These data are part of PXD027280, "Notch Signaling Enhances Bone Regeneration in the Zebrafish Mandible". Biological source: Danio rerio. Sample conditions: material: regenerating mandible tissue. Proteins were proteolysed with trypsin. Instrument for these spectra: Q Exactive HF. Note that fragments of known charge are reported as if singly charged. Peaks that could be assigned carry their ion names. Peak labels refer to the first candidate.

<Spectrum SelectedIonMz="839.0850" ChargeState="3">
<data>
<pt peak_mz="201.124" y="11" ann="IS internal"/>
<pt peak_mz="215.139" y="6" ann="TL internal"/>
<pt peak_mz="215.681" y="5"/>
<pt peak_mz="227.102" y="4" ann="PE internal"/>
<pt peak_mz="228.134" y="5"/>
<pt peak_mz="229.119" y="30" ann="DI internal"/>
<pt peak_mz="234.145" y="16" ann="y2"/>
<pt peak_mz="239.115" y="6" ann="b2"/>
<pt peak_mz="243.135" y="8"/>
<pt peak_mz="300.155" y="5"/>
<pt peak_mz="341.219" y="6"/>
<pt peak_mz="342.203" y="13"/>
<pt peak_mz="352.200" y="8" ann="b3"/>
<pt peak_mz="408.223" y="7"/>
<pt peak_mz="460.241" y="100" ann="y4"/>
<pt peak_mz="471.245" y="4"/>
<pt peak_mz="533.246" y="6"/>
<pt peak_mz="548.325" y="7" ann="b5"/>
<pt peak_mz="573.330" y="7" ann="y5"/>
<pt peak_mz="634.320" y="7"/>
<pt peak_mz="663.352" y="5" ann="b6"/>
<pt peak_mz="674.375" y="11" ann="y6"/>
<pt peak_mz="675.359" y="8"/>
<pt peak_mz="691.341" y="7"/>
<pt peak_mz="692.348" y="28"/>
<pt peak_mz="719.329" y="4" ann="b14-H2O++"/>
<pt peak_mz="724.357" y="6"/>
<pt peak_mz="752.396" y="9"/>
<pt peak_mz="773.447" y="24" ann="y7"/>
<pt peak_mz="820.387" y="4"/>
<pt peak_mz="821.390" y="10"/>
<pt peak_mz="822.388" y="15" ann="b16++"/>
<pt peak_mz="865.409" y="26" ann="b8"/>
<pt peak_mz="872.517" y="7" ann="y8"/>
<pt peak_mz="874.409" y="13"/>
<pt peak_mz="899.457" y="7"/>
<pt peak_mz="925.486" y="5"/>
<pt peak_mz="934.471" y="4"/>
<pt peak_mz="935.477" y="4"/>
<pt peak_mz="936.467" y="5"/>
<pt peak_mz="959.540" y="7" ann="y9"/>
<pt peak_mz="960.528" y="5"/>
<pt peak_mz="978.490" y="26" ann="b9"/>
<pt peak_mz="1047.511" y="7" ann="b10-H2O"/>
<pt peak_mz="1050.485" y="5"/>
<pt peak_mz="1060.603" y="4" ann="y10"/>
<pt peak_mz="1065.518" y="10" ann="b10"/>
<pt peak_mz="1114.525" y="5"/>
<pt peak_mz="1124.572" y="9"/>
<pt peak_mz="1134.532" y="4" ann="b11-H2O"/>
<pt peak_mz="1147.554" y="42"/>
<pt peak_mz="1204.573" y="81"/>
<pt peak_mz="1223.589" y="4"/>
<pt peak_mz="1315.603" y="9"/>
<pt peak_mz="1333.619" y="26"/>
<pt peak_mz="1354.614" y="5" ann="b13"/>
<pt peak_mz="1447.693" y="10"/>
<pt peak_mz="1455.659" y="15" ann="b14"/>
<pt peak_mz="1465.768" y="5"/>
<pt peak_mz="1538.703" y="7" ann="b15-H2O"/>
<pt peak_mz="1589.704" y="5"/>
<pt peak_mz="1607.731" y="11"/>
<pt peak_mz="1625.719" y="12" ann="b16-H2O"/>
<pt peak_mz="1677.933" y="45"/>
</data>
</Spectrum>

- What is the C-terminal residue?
  It is lysine (K).

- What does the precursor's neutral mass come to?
  Using (m/z − 1.00728) × 3, the mass is 2514.233 Da.

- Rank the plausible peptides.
  HTLPVDSDISSSDTTSVVTIPESK
Confidence: firm